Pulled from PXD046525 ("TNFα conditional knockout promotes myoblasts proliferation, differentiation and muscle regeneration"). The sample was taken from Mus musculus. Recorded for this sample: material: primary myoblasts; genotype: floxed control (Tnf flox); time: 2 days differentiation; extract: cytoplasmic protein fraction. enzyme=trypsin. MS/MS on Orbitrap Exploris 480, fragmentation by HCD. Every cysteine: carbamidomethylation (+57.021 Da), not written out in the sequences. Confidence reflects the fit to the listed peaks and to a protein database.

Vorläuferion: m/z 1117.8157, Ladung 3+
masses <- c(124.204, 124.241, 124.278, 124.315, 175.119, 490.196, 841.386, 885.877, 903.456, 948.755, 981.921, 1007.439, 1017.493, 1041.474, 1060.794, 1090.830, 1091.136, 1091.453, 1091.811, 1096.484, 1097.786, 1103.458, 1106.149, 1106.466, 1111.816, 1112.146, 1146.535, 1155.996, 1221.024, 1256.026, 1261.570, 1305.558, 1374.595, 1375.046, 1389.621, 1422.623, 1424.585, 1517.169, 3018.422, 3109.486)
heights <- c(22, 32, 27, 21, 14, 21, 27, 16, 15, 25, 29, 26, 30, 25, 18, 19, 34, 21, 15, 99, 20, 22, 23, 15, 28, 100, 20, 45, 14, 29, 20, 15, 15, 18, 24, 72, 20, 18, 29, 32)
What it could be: {"TAM[Oxidation]STPHVAEPAENEHDEQDENGAEASAELR": "90%"}
Modified residues: oxidation on M3
Calculated mass: 3350.4229 Da
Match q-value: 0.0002
Species: Mus musculus
Peak labels: parent-NH3(3+) at 1112.146, parent-CH4SO(3+) at 1096.484, y26(2+) at 1422.623, y21(2+) at 1155.996, y10 at 1017.493, y23(2+) at 1256.026, b18(2+) at 981.921, parent-H2O(3+) at 1111.816, b8 at 841.386, y18(2+) at 1007.439, b10 at 1041.474, y13 at 1389.621, b20(2+) at 1103.458, b5-H2O at 490.196, y11 at 1146.535, y12 at 1261.570, y16(2+) at 885.877, y9 at 903.456, y24(2+) at 1305.558, y1 at 175.119